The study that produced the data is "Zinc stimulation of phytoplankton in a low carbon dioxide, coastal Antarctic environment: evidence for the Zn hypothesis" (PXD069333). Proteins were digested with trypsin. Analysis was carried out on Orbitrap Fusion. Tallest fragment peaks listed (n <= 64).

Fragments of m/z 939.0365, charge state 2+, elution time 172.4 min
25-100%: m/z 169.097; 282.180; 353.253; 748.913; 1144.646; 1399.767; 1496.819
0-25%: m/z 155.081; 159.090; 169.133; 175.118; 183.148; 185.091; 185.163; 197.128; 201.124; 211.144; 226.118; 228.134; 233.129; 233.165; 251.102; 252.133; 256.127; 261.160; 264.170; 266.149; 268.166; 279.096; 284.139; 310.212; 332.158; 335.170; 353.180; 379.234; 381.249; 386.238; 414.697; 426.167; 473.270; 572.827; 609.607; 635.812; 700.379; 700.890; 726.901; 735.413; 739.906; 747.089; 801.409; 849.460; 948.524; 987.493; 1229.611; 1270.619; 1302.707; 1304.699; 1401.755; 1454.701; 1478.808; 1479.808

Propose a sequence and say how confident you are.
APLVPPGTPVVNALFTQR
ID confidence: 99%

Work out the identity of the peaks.
internal PG at 155.081; b2 at 169.097; internal VP-28 at 169.133; y1 at 175.118; internal PL-28 at 183.148; internal VP at 197.128; internal PL at 211.144; internal LF-28 at 233.165; internal PPG at 252.133; internal PGT at 256.127; internal LF at 261.160; b3-18 at 264.170; b3 at 282.180; internal PLV at 310.212; internal PPGT at 353.180; a4 at 353.253; b4 at 381.249; y10^2 at 572.827; y6 at 735.413; y14-18^2 at 739.906; y14^2 at 748.913; y7 at 849.460; y8 at 948.524; y10 at 1144.646; y12 at 1302.707; y13 at 1399.767; y14-18 at 1478.808; y14-18 M+1 at 1479.808; y14 at 1496.819

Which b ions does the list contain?
b2, b3 and b4.

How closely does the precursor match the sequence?
Calculation gives m/z 939.0358, hence an error of +0.7 ppm.

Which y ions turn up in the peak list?
y1, y6, y7, y8, y10, y12, y13 and y14.